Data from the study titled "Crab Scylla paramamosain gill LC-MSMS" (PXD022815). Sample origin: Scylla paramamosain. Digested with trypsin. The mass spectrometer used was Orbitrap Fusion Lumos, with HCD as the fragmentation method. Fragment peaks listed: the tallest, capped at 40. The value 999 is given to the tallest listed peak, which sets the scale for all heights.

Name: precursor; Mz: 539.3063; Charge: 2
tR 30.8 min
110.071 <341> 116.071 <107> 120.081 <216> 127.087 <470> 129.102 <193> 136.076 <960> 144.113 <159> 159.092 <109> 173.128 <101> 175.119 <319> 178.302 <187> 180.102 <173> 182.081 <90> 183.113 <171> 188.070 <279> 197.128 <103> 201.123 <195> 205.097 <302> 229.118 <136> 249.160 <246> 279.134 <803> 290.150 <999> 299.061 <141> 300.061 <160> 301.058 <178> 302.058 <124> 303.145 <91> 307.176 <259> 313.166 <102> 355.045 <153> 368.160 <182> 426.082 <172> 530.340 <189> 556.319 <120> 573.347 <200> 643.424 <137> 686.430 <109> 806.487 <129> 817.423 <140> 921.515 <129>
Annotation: immonium Y 136.076 | y1 175.119 | y4 573.347 | a2 201.123 | b2 229.118 | y4-NH3 556.319 | y5 686.430
Candidate: LDYIQVK[Carbamyl]R (70%); alternatively something else (30%)
Observed mass: 1076.598 Da